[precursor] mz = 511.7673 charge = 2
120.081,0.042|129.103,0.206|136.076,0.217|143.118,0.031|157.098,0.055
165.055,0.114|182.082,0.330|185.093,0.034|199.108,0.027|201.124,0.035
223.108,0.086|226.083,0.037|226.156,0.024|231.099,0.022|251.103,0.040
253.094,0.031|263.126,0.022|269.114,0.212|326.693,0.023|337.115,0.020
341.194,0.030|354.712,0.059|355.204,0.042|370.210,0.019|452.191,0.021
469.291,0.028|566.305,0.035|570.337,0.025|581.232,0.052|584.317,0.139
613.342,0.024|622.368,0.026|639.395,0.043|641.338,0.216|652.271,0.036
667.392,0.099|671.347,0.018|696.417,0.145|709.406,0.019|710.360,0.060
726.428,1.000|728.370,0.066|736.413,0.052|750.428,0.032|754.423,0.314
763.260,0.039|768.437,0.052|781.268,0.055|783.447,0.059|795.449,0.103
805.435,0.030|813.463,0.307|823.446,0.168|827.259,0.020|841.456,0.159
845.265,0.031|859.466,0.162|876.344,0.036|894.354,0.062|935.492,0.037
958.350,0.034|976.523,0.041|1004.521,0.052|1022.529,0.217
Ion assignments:
y1 +Y	182.082
y2 +S	269.114
y8	935.492
b2 +SP	185.093
b3 +R	341.194
b4 +K	469.291
b5 +D	584.317
b6 +G	641.338
b7 +L	754.423
b8 +S	841.456
y2-H2O	251.103
b5-H2O	566.305
b7-H2O	736.413
b8-H2O	823.446
a2	157.098
a6	613.342
a7	726.428
a8	813.463
p	1022.529
PRKDGL internal	667.392
Imm-Y	136.076
Match: SPRKDGLSY (confident)
PTMs: none
Calculated mass: 1021.5193 Da
Mass error: +0.8 ppm
Intensity explained: 63%
Backbone bonds with an ion: 8 of 8
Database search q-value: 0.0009
Source protein: Protein LBH (LBH, Q53QV2)
Species: Homo sapiens
Stretches of unproven order: none

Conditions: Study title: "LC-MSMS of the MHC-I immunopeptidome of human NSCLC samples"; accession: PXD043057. Biological source: Homo sapiens. Sample details: material: lung tumor tissue; clinical group: non-small cell lung carcinoma; extract: MHC class I immunoprecipitation (W6/32), eluted peptides. No protease digestion was performed before the peptides were measured. The data come from orbitrap.